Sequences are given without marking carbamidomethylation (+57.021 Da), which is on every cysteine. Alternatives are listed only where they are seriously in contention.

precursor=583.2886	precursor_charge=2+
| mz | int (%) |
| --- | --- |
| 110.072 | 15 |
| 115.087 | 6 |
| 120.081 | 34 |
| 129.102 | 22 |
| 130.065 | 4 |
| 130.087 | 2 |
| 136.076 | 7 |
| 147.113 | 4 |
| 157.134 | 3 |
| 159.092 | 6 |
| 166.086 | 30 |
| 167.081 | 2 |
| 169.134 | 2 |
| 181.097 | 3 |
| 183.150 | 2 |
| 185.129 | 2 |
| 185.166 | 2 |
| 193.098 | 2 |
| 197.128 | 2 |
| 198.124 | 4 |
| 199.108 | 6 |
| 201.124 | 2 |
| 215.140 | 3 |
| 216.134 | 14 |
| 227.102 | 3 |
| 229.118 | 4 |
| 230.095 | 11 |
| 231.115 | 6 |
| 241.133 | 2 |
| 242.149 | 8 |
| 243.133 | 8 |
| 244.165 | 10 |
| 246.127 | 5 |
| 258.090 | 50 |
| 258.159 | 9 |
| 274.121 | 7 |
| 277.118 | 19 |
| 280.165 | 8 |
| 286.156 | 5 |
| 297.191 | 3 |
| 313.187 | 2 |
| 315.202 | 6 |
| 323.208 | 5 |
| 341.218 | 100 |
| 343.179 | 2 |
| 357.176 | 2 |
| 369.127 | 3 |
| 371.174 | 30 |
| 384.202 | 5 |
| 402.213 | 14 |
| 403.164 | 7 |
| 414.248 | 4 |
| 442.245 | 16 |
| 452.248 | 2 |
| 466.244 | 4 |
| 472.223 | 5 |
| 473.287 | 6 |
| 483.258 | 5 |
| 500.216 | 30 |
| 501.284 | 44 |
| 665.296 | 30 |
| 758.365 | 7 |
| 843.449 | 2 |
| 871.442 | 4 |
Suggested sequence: SKWVPCLEF 0.99
PTMs: only the fixed ones | Precursor error: -1.0 ppm | Matched intensity: 44% | Observed mass: 1164.563 Da | Peptide ends: one end was not made by the enzyme | Order taken from the database: S1-K2, P5-C6
Fragment matches: imm F = 120.081; imm W = 159.092; y1 = 166.086; b2-H2O = 198.124; b2-NH3 = 199.108; b2 = 216.134; y2-H2O = 277.118; b6-NH3²⁺ = 371.174; b3-H2O = 384.202; b3 = 402.213; int. CLE = 403.164; int. KWV = 414.248; a4 = 473.287; int. PCLE = 500.216; b4 = 501.284; y5 = 665.296; b6 = 758.365; a7 = 843.449; b7 = 871.442

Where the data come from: The sample originates from Brachypodium distachyon. The study looks for proteins that interact with the Brachypodium distachyon Regulator of Stress and Flowering protein (BdRFS) in healthy leaf tissue. An N-terminally His-SUMO-tagged BdRFS, truncated by its first 45 residues to make it soluble, was used as bait for co-immunoprecipitation, and the eluted proteins were identified by LC-MS/MS. Experimental condition: material: leaf; health: healthy; extract: co-immunoprecipitation eluate, in-gel trypsin digest. The digestion used trypsin. Instrument of acquisition: Q Exactive HF. Where isotope peaks gave a fragment's charge, it was converted to its singly charged m/z.